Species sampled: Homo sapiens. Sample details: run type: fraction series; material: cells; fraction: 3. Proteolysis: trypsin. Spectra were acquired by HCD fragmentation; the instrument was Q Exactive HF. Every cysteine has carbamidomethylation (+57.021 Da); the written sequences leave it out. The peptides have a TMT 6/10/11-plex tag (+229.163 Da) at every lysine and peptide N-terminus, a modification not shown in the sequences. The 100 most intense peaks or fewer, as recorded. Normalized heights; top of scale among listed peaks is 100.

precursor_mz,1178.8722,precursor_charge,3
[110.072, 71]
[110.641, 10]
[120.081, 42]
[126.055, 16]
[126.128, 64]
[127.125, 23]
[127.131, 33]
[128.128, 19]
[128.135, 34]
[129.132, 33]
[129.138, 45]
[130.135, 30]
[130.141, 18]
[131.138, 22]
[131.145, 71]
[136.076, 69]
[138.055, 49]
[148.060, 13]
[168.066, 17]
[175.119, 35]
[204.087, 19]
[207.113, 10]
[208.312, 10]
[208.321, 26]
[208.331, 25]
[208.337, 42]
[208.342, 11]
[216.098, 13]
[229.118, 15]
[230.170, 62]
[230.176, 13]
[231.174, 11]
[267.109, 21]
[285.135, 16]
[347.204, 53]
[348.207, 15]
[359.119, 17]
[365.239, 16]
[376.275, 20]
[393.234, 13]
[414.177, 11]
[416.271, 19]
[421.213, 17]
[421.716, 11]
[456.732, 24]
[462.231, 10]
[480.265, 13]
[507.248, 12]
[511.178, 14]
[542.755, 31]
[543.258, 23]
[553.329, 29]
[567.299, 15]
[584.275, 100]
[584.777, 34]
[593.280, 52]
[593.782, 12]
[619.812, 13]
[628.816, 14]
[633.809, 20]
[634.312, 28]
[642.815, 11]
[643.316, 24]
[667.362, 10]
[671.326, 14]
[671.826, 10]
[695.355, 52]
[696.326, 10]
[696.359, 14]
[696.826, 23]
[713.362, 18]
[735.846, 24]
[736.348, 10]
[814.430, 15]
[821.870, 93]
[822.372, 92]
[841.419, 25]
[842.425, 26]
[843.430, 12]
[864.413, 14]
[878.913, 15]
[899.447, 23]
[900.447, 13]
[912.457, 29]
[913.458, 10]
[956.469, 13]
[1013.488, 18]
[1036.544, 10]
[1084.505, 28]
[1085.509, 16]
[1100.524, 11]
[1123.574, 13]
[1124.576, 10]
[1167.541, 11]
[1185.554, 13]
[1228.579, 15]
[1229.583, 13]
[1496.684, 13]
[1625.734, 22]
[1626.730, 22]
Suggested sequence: YSSQFGGGSQYAYFHEEDESSFQLVDTAR
Conf.: 99%
Modified residues: only the fixed ones | Elemental formula: C154[13C]4H221N38[15N]O54 | Explained intensity: 47% | Cleavages seen: 17 of 28 | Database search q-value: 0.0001 | Observed mass: 3533.595 Da | Residues the ladder does not order: Y11-Y13, F14-E16, E17-E19, S21-V25, T27-A28
Ions assigned:
ion	m/z
imm(H)	110.072
imm(F)	120.081
tag reporter	126.128
tag reporter	127.125
tag reporter	127.131
tag reporter	128.128
tag reporter	128.135
tag reporter	129.132
tag reporter	129.138
tag reporter	130.135
tag reporter	130.141
tag reporter	131.138
tag reporter	131.145
imm(Y)	136.076
y1	175.119
cleaved tag	230.170
cleaved tag 13C	231.174
y3	347.204
y3 13C	348.207
a1	365.239
b1	393.234
internal-FHE	414.177
y4	462.231
b2	480.265
internal-HEED	511.178
b3	567.299
a4	667.362
b4	695.355
b4 13C	696.359
a5	814.430
b5	842.425
b5 13C	843.430
b6	899.447
b6 13C	900.447
b7	956.469
b8	1013.488
y9	1036.544
b9	1100.524
y10	1123.574
y10 13C	1124.576
b10	1228.579
b10 13C	1229.583
y13	1496.684
b13	1625.734
b13 13C	1626.730